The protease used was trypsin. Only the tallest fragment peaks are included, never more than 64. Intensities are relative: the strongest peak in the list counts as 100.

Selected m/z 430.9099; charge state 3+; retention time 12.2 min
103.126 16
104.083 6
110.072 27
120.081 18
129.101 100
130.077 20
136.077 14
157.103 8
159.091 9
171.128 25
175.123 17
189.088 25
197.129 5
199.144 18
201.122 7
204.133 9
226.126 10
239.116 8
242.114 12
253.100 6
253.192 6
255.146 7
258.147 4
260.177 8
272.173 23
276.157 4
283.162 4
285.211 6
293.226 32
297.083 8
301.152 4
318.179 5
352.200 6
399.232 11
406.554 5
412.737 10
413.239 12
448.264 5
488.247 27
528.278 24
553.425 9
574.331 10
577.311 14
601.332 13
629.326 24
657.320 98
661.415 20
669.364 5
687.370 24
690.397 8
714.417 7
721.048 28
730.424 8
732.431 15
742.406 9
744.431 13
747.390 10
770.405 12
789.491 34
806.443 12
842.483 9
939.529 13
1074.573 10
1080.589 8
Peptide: ITHPQLLSEPR
Confidence: 99%
Mods: none; Precursor mass error: -1.0 ppm; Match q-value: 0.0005; Precursor neutral mass: 1289.708 Da; Stretches of unproven order: I1-H3, S8-E9, P10-R11
Ion assignments: 110.072 = immonium H, 488.247 = y4, 272.173 = y2, 577.311 = b5, 939.529 = y8, 601.332 = y5, 412.737 = y7-H2O²⁺, 842.483 = y7, 690.397 = b6, 714.417 = y6, 255.146 = y2-NH3, 352.200 = b3, 197.129 = b2-H2O